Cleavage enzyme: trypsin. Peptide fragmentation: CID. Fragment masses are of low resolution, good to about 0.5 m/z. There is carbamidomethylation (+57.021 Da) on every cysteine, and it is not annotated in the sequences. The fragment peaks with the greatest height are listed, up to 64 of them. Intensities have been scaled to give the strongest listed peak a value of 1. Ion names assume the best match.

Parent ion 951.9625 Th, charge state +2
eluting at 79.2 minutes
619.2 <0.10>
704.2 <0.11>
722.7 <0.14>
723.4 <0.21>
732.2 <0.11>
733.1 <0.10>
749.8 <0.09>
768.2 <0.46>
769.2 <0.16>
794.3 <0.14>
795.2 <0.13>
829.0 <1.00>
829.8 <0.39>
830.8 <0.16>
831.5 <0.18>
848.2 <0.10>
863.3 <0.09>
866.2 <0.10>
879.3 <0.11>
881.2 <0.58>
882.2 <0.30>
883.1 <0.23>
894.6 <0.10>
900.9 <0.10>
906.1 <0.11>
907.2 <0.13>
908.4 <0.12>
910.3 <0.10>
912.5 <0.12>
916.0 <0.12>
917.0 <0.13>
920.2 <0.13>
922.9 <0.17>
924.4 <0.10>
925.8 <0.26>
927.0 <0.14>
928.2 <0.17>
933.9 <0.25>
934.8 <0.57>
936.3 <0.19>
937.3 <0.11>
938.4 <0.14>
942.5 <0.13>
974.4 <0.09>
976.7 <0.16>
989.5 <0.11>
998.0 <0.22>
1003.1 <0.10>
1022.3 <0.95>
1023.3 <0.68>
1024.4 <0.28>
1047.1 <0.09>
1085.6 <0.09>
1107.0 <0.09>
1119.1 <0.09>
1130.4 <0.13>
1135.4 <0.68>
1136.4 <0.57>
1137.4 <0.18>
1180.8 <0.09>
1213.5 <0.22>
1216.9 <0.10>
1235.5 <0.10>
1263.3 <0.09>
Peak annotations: y9+ at 1022.3, y10+ at 1135.4, y15++ at 829.0, y16++ at 894.6, b7+ at 768.2, b8+ at 881.2, b8-H2O+ at 863.3, b7+ iso1 at 769.2, b8+ iso1 at 882.2, y9+ iso1 at 1023.3, y10+ iso1 at 1136.4
ID: DMPDPLVLPGCMPLYGK
Match confidence: fairly high, 90%
Other possibilities: -
Molecular formula: C85H135N19O24S3; Bonds covered: 4 of 16; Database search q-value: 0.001; Neutral mass: 1901.910 Da; Order not shown by the fragments: P3-V7, P9-K17